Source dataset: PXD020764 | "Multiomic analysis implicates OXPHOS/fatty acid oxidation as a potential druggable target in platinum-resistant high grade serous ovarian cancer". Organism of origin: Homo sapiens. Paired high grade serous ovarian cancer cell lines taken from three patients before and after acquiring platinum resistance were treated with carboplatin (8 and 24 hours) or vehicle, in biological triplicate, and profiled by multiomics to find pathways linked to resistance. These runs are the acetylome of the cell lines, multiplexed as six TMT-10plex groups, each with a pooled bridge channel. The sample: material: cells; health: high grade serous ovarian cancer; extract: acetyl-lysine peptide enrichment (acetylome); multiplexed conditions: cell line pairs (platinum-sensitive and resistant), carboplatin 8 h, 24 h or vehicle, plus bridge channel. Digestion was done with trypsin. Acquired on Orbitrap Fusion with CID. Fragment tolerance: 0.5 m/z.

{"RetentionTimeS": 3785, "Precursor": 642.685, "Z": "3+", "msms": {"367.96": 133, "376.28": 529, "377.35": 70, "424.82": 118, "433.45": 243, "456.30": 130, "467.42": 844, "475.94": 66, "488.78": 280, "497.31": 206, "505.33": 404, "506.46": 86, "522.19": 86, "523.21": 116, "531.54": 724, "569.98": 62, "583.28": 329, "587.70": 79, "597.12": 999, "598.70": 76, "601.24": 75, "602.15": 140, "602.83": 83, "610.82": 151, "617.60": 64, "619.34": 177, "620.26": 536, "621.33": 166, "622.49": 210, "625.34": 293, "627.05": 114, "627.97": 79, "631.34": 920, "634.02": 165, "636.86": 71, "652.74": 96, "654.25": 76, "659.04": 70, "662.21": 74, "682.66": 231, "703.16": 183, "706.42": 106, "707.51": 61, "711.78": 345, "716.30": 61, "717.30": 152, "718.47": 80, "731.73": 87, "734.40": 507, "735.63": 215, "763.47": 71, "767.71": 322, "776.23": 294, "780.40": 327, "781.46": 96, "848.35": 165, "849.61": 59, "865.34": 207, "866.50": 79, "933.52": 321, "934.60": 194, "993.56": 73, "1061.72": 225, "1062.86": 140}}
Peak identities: y1 +K(+229.16) = 376.28, y2 +E = 505.33, y3 +D = 620.26, y4 +N = 734.40, y5 +M = 865.34, y5^2 = 433.45, y6 +Q = 993.56, y6^2 = 497.31, y8^2 +GK(+42.01) = 610.82, b2 +(+229.16)-LI = 456.30, b3 +Y = 619.34, b4 +S = 706.42, b5 +G = 763.47, b6 +K(+42.01) = 933.52, b6^2 = 467.42, b7 +Q = 1061.72, b7^2 = 531.54, b8^2 +M = 597.12, b10^2 +ND = 711.78, b11^2 +E = 776.23, y4-H2O = 716.30, p-H2O^3 = 636.86, y1+i = 377.35, y2+i = 506.46, y3+i = 621.33, b4+i = 707.51, y5+i = 866.50, b6+i = 934.60, b7+i = 1062.86
Proposed peptides:
1. (+229.16)-LIYSGK(+42.01)QMNDEK(+229.16): 99%
Modifications: a TMT 6/10/11-plex tag on the N-terminus, acetylation on K6 and a TMT 6/10/11-plex tag on K12; Matched intensity: 58%; Bonds covered: 10 of 11; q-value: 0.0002; Precursor neutral mass: 1925.033 Da; Stretches of unproven order: L1-I2